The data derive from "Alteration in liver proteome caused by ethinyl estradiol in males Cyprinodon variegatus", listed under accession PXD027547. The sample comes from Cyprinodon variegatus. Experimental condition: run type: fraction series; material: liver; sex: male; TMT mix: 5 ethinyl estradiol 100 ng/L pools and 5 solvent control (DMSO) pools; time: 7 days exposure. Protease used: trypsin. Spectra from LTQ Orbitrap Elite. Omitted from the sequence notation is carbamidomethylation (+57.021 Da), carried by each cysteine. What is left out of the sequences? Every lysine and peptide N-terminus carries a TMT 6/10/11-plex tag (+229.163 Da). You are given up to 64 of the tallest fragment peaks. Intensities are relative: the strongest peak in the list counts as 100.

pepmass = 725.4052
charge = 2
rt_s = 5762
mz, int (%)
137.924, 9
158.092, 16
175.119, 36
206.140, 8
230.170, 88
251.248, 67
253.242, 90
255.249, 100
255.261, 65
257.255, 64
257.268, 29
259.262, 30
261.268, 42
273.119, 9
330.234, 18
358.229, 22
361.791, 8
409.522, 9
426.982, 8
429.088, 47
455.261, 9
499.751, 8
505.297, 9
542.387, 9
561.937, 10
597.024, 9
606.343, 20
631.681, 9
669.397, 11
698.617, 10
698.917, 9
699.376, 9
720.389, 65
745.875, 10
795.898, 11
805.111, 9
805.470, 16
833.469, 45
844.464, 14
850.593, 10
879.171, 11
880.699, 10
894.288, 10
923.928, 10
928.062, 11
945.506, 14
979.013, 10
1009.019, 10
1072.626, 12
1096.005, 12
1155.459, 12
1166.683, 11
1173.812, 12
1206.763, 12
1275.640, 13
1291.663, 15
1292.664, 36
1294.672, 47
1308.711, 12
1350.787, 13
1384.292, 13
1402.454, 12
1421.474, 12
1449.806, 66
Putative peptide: QFTNIVSNAAR
Est. probability: 0.99
Modifications: only the fixed ones; Chemical formula: C60[13C]4H105N18[15N]O19; Precursor error: +1.4 ppm; Bonds covered: 6 of 10; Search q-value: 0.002; Taxon: Cyprinodon variegatus; Precursor neutral mass: 1448.796 Da; Peptide ends: one end was not made by the enzyme; Order not shown by the fragments: V6-A10
Annotation:
230.170 intact tag
1449.806 precursor+
720.389 b4+
833.469 b5+
175.119 y1+
358.229 b1+
606.343 b3+
330.234 a1+
158.092 y1-NH3+
945.506 y9+
844.464 y8+
505.297 b2+